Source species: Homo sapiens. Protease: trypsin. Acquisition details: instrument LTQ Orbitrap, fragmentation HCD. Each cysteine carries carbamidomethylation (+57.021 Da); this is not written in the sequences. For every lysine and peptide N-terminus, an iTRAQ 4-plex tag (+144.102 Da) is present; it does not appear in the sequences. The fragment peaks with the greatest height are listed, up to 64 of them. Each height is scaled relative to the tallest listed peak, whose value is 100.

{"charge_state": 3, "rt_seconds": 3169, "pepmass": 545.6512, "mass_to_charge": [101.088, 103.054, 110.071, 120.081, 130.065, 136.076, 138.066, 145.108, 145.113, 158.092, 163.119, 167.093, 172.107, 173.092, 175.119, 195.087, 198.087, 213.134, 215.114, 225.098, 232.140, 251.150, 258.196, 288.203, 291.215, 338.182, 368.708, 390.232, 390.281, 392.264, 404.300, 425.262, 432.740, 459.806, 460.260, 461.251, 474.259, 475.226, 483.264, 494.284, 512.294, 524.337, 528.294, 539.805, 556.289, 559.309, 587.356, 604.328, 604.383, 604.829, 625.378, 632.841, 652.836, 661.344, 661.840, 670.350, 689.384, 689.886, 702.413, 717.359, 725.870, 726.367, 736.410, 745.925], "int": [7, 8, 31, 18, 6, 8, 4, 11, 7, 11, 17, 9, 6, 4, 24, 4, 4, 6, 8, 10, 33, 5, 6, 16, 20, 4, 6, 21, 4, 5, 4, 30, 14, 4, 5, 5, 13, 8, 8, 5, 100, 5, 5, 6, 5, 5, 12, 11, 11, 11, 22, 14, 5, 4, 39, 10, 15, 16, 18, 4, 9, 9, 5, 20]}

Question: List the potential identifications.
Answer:
- LIFAGKQLEDGR - high

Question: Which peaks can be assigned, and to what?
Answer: 232.140 -> y2, 175.119 -> y1, 702.413 -> b10 2+, 120.081 -> imm(F), 689.886 -> y11 2+ 13C, 689.384 -> y11 2+, 632.841 -> y10 2+, 158.092 -> y1-NH3, 215.114 -> y2-NH3, 258.196 -> b1, 559.309 -> y9 2+, 717.359 -> y6, 459.806 -> b6 2+